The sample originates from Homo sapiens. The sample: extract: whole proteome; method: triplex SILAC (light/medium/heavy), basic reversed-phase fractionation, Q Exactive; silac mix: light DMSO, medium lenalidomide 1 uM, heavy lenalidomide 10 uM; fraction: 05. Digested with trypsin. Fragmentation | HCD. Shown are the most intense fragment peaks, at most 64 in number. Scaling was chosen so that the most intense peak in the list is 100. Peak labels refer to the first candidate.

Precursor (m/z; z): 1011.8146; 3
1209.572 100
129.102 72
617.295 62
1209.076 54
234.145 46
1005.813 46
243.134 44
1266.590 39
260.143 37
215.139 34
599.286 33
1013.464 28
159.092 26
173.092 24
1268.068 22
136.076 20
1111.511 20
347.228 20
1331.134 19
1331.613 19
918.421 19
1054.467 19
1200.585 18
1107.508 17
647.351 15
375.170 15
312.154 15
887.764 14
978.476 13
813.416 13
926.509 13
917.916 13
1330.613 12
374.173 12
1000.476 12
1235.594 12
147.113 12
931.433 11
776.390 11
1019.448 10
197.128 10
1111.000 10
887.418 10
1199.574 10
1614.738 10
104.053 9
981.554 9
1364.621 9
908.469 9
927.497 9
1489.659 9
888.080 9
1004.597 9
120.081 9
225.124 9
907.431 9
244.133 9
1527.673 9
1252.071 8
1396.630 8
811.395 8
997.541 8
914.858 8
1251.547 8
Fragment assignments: 147.113 [y1 +K] | 234.145 [y2 +S] | 347.228 [y3 +I] | 647.351 [y5 +NW] | 776.390 [y6 +E] | 907.431 [y7 +M] | 978.476 [y8 +A] | 1107.508 [y9 +E] | 1235.594 [y10 +K] | 1614.738 [y13 +SYE] | 917.916 [y15 2+ +GY] | 1054.467 [y18 2+ +ASD] | 1111.000 [y19 2+ +I] | 1209.076 [y21 2+ +PV] | 1266.590 [y22 2+ +D] | 1330.613 [y23 2+ +K] | 887.418 [y23 3+] | 243.134 [b2 +EL] | 374.173 [b3 +M] | 617.295 [b5 +KD] | 813.416 [b7 +PV] | 926.509 [b8 +I] | 997.541 [b9 +A] | 1199.574 [b11 +SD] | 129.102 [y1-H2O] | 225.124 [b2-H2O] | 599.286 [b5-H2O] | 1489.659 [b14-NH3] | 215.139 [a2] | 1005.813 [prec-H2O 3+] | 197.128 [int PV] | 260.143 [int MK] | 312.154 [int DPV] | 375.170 [int MKD] | 104.053 [imm(M)] | 136.076 [imm(Y)] | 159.092 [imm(W)] | 918.421 [y15 2+ isotope] | 1111.511 [y19 2+ isotope] | 1209.572 [y21 2+ isotope]
What it could be:
1. ELMKDPVIASDGYSYEKEAMENWISK: 0.99
Molecular formula: C134H205N31O45S2; Theoretical neutral mass: 3032.4147 Da; Error: +2.4 ppm; Order not shown by the fragments: E1-L2, P6-V7, S10-D11, G12-Y13, S14-E16, N22-W23